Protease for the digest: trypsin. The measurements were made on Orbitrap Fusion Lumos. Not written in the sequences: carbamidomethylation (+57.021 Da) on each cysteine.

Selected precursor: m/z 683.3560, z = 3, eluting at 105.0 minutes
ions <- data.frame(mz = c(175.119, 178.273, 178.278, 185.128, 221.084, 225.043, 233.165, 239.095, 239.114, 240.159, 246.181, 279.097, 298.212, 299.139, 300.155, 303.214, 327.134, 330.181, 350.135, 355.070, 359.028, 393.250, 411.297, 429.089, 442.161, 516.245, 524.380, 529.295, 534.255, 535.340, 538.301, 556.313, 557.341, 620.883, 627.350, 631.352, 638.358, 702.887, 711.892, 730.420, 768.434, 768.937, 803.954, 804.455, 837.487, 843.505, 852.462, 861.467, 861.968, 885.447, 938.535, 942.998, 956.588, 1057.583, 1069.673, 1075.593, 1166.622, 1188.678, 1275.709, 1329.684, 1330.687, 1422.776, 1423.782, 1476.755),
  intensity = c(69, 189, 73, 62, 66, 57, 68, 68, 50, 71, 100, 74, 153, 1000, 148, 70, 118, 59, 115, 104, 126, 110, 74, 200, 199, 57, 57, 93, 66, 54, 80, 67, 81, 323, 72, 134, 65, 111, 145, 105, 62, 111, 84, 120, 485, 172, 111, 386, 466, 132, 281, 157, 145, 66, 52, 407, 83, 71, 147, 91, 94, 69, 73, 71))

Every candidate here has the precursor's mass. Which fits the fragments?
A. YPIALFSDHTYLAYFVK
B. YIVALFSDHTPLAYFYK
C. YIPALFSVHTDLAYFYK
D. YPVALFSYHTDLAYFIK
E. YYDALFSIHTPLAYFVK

E.

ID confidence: almost certain, 99%
Interpreted peaks: 185.128 internal-AL, 239.114 internal-HT, 246.181 y2, 279.097 internal-YD, 299.139 a2, 300.155 internal-DAL, 327.134 b2, 350.135 internal-YDA, 393.250 y3, 442.161 b3, 529.295 y9-H2O++, 538.301 y9++, 556.313 y4, 627.350 y5, 638.358 y11++, 702.887 y12-H2O++, 711.892 y12++, 768.434 y13++, 768.937 y13++ isotope, 803.954 y14++, 804.455 y14++ isotope, 837.487 y7, 852.462 y15-H2O++, 861.467 y15++, 861.968 y15++ isotope, 938.535 y8, 942.998 y16++, 1057.583 y9-H2O, 1075.593 y9, 1188.678 y10, 1275.709 y11, 1422.776 y12, 1423.782 y12 isotope